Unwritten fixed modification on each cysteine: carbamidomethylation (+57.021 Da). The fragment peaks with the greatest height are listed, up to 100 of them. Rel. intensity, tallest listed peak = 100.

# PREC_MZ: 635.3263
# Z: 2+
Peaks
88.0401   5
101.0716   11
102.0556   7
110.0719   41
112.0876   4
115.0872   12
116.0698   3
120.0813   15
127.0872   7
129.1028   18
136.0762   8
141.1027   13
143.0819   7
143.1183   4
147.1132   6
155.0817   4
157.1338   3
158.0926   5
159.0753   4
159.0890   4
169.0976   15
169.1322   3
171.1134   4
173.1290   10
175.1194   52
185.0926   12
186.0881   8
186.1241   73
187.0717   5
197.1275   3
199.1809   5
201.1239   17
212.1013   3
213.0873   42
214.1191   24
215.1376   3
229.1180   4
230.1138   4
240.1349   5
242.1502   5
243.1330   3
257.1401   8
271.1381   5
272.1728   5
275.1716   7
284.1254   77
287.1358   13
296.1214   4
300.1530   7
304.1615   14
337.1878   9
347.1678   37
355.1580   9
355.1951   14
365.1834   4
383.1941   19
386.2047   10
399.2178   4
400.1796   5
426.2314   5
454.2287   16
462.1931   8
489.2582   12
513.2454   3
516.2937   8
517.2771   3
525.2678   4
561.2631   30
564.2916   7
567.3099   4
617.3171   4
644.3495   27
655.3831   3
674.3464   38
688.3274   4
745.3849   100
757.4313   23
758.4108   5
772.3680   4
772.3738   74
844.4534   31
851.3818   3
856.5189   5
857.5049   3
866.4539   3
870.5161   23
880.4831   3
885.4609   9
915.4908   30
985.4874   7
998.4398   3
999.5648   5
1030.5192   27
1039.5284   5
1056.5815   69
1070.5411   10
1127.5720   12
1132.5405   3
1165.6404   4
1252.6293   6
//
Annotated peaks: 88.0401 [immonium D] | 112.0876 [immonium R-NH3] | 115.0872 [a2] | 143.0819 [b2] | 158.0926 [y1-NH3] | 175.1194 [y1] | 240.1349 [b3] | 242.1502 [internal AVA] | 284.1254 [internal APD] | 347.1678 [y3] | 355.1580 [b4] | 383.1941 [internal PDAV] | 454.2287 [internal PDAVA] | 462.1931 [y4] | 525.2678 [b6] | 561.2631 [y5] | 564.2916 [y11²⁺] | 674.3464 [y6] | 745.3849 [y7] | 844.4534 [y8] | 915.4908 [y9] | 1030.5192 [y10] | 1127.5720 [y11]
ID: AAPDAVAIVDGDR (prob. 99%)
Matched intensity: 39%; Bond coverage: 10 of 12; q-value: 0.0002; From protein: Phenolphthiocerol synthesis polyketide synthase type I Pks15/1 (SRIMR7_01695, A0ABY3YX70); Position in protein: 35-47; Organism: Streptomyces rimosus; Measured neutral mass: 1268.638 Da

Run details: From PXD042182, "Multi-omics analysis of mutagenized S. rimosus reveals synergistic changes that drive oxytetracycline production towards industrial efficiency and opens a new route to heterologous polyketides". The sample derives from Streptomyces rimosus subsp. rimosus. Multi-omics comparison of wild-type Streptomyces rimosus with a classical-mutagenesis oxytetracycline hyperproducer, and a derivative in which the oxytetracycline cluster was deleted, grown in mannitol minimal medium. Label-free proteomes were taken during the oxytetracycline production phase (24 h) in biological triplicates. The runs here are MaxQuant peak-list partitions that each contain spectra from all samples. Digestion of the proteins employed trypsin. What were the spectra measured on? Q Exactive HF. Fragment peaks have been charge-reduced to 1+ wherever their charge could be determined.